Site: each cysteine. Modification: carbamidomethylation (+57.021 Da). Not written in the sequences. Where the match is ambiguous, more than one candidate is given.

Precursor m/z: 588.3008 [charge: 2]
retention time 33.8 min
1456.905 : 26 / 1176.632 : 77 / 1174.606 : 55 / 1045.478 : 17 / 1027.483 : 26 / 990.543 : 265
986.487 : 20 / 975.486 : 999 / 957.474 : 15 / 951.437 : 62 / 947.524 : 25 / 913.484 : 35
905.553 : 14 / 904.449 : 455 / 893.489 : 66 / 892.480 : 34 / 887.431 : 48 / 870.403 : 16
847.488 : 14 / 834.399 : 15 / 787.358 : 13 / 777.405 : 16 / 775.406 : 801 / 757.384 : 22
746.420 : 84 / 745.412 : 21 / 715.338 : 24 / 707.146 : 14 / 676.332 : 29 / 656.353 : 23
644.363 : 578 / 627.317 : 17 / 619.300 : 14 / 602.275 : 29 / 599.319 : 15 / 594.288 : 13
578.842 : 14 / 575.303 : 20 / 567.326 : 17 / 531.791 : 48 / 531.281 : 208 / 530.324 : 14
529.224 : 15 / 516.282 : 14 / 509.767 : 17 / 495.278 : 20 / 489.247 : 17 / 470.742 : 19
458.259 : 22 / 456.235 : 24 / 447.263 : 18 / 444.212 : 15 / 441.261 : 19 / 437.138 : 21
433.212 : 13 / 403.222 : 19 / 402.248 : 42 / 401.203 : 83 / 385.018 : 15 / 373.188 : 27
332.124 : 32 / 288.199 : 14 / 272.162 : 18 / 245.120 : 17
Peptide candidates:
  SLAEMIENIR - 99%
Formula: C49H86N14O17S
Calculated mass: 1174.6016 Da
Mass error: -12.4 ppm
Bonds covered: 7 of 9
Protein: FHA domain-containing protein (PDIGIT_LOCUS9024, A0A9W4UJB9)
Protein's organism: Periconia digitata
Neutral mass: 1174.587 Da
Order not fixed by the main ion series: S1-L2, I9-R10
Interpreted peaks: 272.162 [b3], 288.199 [y2], 332.124 [int AEM], 401.203 [b4], 402.248 [y3], 444.212 [y7-NH3++], 531.281 [y4], 627.317 [b6-H2O], 644.363 [y5], 757.384 [y6-H2O], 775.406 [y6], 870.403 [b8-H2O], 887.431 [y7-NH3], 904.449 [y7], 957.474 [y8-H2O], 975.486 [y8]

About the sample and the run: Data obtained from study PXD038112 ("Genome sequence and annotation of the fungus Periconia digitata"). This sample is of Periconia digitata origin. Sample conditions: strain: Y3 (CNCM I-4278); material: mycelium. Digestion protease: trypsin. Spectrometer: timsTOF Pro.